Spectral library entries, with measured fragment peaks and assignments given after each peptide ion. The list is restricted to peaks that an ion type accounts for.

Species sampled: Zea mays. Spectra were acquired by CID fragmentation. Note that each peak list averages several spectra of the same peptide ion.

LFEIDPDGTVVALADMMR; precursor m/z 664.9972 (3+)
390.198(15) (b3+)
437.192(14) (y3+)
535.256(12) (y15+++)
552.218(33) (y4+)
618.302(22) (b5+)
623.254(71) (y5+)
736.337(62) (y6+)
807.373(100) (y7+)
906.441(57) (y8+)
970.437(17) (b9-H2O+)
988.449(22) (b9+)
1005.508(10) (y9+)
1069.507(7) (b10-H2O+)
1087.518(17) (b10+)
Match probability: 99%

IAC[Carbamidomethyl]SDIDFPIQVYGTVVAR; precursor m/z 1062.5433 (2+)
345.217(30) (y3+)
545.327(22) (y5+)
547.211(92) (b5+)
602.352(61) (y6+)
632.298(28) (a6+)
660.295(32) (b6+)
757.318(36) (b7-H2O+)
765.417(76) (y7+)
775.316(48) (b7+)
894.395(20) (a8+)
922.385(100) (b8+)
1054.028(50) (parent-NH3++)
1202.675(95) (y11+)
1260.570(23) (b11+)
Match probability: 99%

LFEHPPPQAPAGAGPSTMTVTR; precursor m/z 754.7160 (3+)
446.725(23) (y8++)
475.236(16) (y9++)
476.275(11) (y4+)
509.253(24) (b9++)
527.253(11) (b4+)
539.263(8) (y11++)
557.779(11) (b10++)
593.302(11) (b11++)
606.297(4) (b5-H2O+)
607.314(14) (y5+)
614.303(4) (y13-H2O++)
621.807(23) (b12++)
623.306(100) (y13++)
657.325(21) (b13++)
657.828(21) (b13++ iso1)
658.826(25) (y14++)
685.836(28) (b14++)
708.362(13) (y6+)
709.354(7) (y6+ iso1)
748.698(19) (parent-H2O+++)
795.391(11) (y7+)
819.902(7) (y17++)
892.445(61) (y8+)
946.464(28) (b8+)
949.466(51) (y9+)
1017.501(78) (b9+)
1020.505(19) (y10+)
1077.518(22) (y11+)
1148.560(12) (y12+)
1185.594(8) (b11+)
1245.608(14) (y13+)
1246.613(15) (y13+ iso1)
Match probability: 99%